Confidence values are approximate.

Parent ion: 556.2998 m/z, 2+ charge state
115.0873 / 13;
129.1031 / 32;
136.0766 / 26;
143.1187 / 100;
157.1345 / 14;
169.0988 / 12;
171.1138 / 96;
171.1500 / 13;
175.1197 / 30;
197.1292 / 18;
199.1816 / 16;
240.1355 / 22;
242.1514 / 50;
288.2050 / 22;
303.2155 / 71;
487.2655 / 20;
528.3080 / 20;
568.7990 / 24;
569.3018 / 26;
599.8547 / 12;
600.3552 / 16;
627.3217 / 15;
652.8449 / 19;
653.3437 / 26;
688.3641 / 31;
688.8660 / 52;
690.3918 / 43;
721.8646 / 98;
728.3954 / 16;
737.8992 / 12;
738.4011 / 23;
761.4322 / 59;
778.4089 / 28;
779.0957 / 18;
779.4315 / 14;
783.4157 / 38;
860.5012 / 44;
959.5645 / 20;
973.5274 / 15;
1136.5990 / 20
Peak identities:
175.12,y1 +R
627.32,y5
783.42,y7 +GV
Proposed peptide: GASLGVDSLHR
Chance of being right: 55%

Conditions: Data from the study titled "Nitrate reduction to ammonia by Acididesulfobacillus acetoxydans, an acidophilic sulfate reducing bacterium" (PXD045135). The sample was prepared from Acididesulfobacillus acetoxydans. Experimental condition: strain: DSM 29876; material: cells; medium: anoxic basal medium with glycerol and yeast extract; time: mid-exponential phase; treatment: nitrate as electron acceptor (20 mM nitrate). The digesting enzyme was trypsin. Mass spectrometer: Orbitrap Exploris 480. Fragmentation method: HCD.